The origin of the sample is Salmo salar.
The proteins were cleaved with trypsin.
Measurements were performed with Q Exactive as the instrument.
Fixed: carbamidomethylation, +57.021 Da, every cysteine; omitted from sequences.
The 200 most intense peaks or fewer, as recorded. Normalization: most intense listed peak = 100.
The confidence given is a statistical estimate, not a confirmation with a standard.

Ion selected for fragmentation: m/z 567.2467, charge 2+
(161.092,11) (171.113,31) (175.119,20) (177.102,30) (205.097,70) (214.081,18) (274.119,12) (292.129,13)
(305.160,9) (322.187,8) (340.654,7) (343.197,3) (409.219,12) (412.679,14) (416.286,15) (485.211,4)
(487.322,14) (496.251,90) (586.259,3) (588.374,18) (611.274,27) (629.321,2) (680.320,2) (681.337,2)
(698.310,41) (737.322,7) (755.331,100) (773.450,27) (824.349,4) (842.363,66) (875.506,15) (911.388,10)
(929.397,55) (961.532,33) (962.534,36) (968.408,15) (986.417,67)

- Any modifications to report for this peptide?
  No reportable modification.

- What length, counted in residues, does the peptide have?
  Residue count: 11.

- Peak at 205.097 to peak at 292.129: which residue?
  For a gap of 87.032, the match is serine (S), with residue mass 87.032.

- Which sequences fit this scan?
  FGSSGSDSSFR, probability 99%

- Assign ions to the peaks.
  y7 = 755.331, y4 = 496.251, b2 = 205.097, y10 = 986.417, y8 = 842.363, y9 = 929.397, y6 = 698.310, a2 = 177.102, y5 = 611.274, y1 = 175.119, y10-H2O = 968.408, y8-H2O^2+ = 412.679, b3 = 292.129, y3 = 409.219, b3-H2O = 274.119, y9-H2O = 911.388, y2-NH3 = 305.160, y2 = 322.187, y6-H2O^2+ = 340.654, y7-H2O = 737.322, y8-H2O = 824.349

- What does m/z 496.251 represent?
  You are looking at y4 at m/z 496.251, which corresponds to the last 4 residues (SSFR), charge 1+.

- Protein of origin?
  Serotransferrin-1 (tf1, P80426), residues 614 to 624 (other genes whose proteins hold it: 4).

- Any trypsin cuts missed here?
  Missed sites: 0.

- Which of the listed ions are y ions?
  y1, y2, y3, y4, y5, y6, y7, y8, y9 and y10.